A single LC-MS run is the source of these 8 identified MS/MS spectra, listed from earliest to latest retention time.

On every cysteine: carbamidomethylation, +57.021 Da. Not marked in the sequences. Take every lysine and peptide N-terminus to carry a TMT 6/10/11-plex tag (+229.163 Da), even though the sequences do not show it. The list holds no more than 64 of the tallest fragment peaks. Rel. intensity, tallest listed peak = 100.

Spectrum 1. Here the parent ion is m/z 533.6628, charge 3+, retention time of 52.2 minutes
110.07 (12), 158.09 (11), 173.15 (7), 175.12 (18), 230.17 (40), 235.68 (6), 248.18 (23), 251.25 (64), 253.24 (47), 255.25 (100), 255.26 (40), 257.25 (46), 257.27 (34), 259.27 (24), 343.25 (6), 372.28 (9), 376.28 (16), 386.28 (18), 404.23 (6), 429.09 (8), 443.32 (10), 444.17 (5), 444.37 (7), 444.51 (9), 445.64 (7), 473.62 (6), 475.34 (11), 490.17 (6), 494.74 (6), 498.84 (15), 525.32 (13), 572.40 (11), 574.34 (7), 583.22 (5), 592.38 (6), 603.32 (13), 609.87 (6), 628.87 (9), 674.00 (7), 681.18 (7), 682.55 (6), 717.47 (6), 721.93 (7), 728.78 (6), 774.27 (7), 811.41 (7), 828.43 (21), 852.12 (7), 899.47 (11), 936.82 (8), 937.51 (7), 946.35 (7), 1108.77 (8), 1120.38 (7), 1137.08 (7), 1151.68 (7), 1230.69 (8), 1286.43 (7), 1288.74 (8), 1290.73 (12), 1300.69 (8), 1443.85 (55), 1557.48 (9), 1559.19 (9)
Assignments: 158.09 -> y1-NH3; 175.12 -> y1; 230.17 -> tag ion; 343.25 -> b1; 386.28 -> b3^2+; 404.23 -> y4; 498.84 -> b5^2+; 603.32 -> y6; 628.87 -> y10^2+; 811.41 -> y8-NH3; 828.43 -> y8; 899.47 -> y9
Call: LKAPQAQTGAR (0.90)
Calculated monoisotopic mass: 1597.9670 Da | Neutral mass: 1597.967 Da

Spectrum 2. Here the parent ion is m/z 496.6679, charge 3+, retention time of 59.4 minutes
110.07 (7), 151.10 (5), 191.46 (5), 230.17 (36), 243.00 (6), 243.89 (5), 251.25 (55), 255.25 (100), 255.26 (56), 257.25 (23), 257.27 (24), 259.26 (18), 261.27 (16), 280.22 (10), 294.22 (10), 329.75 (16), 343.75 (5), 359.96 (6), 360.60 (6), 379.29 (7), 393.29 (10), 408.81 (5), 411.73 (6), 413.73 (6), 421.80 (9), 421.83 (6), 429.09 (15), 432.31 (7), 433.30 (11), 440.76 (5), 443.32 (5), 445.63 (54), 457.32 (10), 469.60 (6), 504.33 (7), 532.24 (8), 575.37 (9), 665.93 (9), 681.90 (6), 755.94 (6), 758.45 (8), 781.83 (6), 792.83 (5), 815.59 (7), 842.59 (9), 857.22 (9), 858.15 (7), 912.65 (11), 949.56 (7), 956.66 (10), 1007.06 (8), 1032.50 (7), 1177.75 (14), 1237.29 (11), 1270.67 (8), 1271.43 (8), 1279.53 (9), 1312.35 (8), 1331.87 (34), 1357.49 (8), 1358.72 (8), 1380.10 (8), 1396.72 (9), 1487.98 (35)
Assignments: 230.17 -> tag ion; 294.22 -> b1^2+; 343.75 -> b2^2+; 393.29 -> b3^2+; 421.80 -> b4^2+; 433.30 -> y2; 457.32 -> b5^2+; 504.33 -> y3; 575.37 -> y4; 842.59 -> b4; 1487.98 -> parent
Call: KVVGAAAGK (0.90)
Calculated monoisotopic mass: 1486.9804 Da | Neutral mass: 1486.982 Da

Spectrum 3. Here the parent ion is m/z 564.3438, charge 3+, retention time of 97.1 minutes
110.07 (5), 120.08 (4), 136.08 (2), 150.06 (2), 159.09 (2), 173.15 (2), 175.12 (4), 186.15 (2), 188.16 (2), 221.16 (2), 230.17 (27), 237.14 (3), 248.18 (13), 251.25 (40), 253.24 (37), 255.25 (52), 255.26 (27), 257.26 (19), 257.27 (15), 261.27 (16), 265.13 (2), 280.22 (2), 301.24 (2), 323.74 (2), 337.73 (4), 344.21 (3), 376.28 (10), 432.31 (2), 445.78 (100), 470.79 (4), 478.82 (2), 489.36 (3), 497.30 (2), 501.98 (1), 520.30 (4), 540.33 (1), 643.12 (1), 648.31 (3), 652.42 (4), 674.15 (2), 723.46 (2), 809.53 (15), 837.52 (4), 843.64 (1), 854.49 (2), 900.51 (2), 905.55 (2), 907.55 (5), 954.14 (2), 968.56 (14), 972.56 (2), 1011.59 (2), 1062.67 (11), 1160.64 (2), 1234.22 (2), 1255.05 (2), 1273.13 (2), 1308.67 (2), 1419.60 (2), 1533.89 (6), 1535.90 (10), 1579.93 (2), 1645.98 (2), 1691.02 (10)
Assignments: 136.08 -> imm. Y; 230.17 -> tag ion; 337.73 -> b2^2+; 376.28 -> y1; 489.36 -> y2; 520.30 -> b5^2+; 652.42 -> y3; 723.46 -> y4; 809.53 -> a3; 837.52 -> b3; 854.49 -> y5; 968.56 -> b4; 1691.02 -> parent
Call: KSYMAYIK (0.90)
Calculated monoisotopic mass: 1690.0096 Da | Taxon: Cyprinodon variegatus | Neutral mass: 1690.010 Da

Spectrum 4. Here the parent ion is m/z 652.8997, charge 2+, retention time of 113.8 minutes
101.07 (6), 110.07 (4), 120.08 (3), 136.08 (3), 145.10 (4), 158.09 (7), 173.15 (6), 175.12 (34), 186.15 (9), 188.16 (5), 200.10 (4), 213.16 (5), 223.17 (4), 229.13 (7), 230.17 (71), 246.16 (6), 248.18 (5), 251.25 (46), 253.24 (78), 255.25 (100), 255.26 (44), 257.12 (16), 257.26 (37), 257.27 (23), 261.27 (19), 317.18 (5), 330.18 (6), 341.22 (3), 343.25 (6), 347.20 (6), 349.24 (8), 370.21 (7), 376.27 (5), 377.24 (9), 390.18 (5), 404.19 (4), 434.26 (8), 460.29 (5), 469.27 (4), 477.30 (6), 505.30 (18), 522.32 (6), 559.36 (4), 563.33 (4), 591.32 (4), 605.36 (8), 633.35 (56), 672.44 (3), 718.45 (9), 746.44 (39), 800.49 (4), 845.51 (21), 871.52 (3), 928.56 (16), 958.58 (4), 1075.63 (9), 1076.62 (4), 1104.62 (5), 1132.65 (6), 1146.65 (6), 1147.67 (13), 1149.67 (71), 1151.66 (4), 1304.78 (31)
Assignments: 101.07 -> imm. Q; 120.08 -> imm. F; 158.09 -> y1-NH3; 175.12 -> y1; 229.13 -> y2-NH3; 230.17 -> tag ion; 246.16 -> y2; 257.12 -> GAQ internal; 330.18 -> y3-NH3; 341.22 -> QIV internal; 347.20 -> y3; 349.24 -> a1; 370.21 -> GAQI internal; 377.24 -> b1; 434.26 -> b2; 460.29 -> y4; 477.30 -> a3; 505.30 -> b3; 559.36 -> y5; 605.36 -> a4; 633.35 -> b4; 672.44 -> y6; 718.45 -> a5; 746.44 -> b5; 845.51 -> b6; 928.56 -> y9; 958.58 -> b7; 1304.78 -> parent
Call: FGAQIVITAR (0.99)
Calculated monoisotopic mass: 1303.7815 Da | Taxon: Cyprinodon variegatus | Neutral mass: 1303.785 Da

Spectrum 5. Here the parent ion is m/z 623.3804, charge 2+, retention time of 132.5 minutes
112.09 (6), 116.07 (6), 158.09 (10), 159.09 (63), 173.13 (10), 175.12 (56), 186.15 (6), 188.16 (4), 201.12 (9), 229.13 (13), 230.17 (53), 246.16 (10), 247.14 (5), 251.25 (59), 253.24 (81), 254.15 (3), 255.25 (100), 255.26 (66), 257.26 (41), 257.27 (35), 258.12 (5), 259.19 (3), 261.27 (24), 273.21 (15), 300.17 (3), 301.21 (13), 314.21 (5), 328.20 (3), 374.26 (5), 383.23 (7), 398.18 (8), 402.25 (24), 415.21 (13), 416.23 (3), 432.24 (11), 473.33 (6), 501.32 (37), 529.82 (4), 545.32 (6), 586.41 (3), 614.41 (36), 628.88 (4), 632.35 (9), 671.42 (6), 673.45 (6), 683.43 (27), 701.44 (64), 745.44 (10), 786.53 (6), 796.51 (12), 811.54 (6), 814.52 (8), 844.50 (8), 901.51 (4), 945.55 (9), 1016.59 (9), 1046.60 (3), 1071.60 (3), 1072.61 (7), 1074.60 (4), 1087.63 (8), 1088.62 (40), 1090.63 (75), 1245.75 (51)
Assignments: 112.09 -> imm. R-NH3; 158.09 -> y1-NH3; 159.09 -> imm. W; 175.12 -> y1; 229.13 -> y2-NH3; 230.17 -> tag ion; 246.16 -> y2; 273.21 -> a1; 301.21 -> b1; 314.21 -> TVL internal; 374.26 -> a2; 402.25 -> b2; 415.21 -> y3-NH3; 432.24 -> y3; 473.33 -> a3; 501.32 -> b3; 545.32 -> y4; 586.41 -> a4; 614.41 -> b4; 632.35 -> y5; 673.45 -> a5; 683.43 -> b5-H2O; 701.44 -> b5; 745.44 -> y6; 786.53 -> a6; 796.51 -> b6-H2O; 814.52 -> b6; 844.50 -> y7; 945.55 -> y8; 1245.75 -> parent
Call: ATVLSIWAR (0.99)
Calculated monoisotopic mass: 1244.7444 Da | Neutral mass: 1244.746 Da

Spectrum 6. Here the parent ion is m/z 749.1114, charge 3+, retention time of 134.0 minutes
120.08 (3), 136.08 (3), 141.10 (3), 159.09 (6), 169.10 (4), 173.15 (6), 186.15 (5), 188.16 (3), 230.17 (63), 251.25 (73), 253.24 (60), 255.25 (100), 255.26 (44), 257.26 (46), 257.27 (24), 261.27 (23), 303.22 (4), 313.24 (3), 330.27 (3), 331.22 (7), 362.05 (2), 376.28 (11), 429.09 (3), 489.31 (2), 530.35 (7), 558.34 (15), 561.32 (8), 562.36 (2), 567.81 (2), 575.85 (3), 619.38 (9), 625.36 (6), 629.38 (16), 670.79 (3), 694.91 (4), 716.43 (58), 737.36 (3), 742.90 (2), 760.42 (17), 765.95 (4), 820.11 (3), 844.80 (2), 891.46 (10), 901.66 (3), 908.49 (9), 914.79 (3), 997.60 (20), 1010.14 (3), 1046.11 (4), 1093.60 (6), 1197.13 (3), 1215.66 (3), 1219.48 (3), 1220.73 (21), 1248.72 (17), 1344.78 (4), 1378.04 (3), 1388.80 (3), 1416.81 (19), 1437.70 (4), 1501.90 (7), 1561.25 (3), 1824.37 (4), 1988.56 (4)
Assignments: 159.09 -> imm. W; 230.17 -> tag ion; 303.22 -> a1; 331.22 -> b1; 376.28 -> y1; 530.35 -> a3; 558.34 -> b3; 562.36 -> y2; 619.38 -> y3; 629.38 -> b4; 716.43 -> y4; 760.42 -> b5; 891.46 -> b6; 997.60 -> y7; 1220.73 -> a7; 1248.72 -> b7; 1416.81 -> b9
Call: TNLAMMKPALPGWK (0.99)
Calculated monoisotopic mass: 2244.3095 Da | Taxon: Cyprinodon variegatus | Neutral mass: 2244.312 Da

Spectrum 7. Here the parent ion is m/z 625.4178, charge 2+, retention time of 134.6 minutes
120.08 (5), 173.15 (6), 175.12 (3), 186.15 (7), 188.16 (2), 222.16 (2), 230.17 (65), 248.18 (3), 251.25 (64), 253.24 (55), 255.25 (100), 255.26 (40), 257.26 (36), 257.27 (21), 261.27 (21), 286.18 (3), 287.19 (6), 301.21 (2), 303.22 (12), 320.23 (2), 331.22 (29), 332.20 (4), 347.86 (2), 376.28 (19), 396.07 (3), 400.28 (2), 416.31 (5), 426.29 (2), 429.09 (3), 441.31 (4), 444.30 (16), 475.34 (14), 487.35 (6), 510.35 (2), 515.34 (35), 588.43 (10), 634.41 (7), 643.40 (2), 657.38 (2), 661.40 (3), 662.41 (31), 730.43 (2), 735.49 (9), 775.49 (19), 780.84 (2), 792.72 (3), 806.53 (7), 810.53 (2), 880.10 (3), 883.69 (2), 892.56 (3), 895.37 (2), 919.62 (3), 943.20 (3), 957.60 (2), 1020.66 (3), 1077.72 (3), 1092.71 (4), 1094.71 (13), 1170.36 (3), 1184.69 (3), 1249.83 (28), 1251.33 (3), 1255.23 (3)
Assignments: 120.08 -> imm. F; 230.17 -> tag ion; 303.22 -> a1; 331.22 -> b1; 332.20 -> LAF internal; 376.28 -> y1; 416.31 -> a2; 426.29 -> b2-H2O; 444.30 -> b2; 475.34 -> y2; 487.35 -> a3; 515.34 -> b3; 588.43 -> y3; 634.41 -> a4; 662.41 -> b4; 735.49 -> y4; 775.49 -> b5; 806.53 -> y5; 919.62 -> y6; 1249.83 -> parent
Call: TLAFLVK (0.99)
Calculated monoisotopic mass: 1248.8211 Da | Taxon: Cyprinodon variegatus | Neutral mass: 1248.821 Da

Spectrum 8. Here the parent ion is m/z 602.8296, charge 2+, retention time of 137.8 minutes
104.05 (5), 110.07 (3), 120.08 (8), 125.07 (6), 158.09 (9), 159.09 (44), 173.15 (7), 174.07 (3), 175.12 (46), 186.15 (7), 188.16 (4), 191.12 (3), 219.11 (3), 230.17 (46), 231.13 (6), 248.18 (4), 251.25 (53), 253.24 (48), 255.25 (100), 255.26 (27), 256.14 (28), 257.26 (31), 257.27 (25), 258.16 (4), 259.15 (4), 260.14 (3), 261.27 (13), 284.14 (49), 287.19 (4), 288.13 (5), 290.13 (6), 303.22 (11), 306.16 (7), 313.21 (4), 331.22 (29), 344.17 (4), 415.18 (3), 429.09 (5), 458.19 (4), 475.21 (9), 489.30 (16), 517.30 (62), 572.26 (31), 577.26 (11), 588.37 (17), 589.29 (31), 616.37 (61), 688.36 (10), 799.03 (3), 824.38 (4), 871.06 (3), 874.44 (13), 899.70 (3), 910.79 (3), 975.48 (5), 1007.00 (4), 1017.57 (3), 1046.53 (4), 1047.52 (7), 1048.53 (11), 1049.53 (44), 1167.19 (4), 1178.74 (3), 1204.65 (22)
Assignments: 104.05 -> imm. M; 158.09 -> y1-NH3; 159.09 -> imm. W; 175.12 -> y1; 230.17 -> tag ion; 303.22 -> a1; 306.16 -> y2; 331.22 -> b1; 415.18 -> PWM internal; 475.21 -> y3-NH3; 489.30 -> a2; 517.30 -> b2; 572.26 -> y4-NH3; 588.37 -> a3; 589.29 -> y4; 616.37 -> b3; 688.36 -> y5; 874.44 -> y6; 1204.65 -> parent
Call: TWVPWMR (0.98)
Calculated monoisotopic mass: 1203.6426 Da | Taxon: Cyprinodon variegatus | Neutral mass: 1203.645 Da

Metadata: This sample is of Cyprinodon variegatus origin. Conditions of this sample: run type: fraction series; material: liver; sex: male; TMT mix: 5 ethinyl estradiol 100 ng/L pools and 5 solvent control (DMSO) pools; time: 7 days exposure. The proteins had been digested by trypsin. Data acquired on LTQ Orbitrap Elite.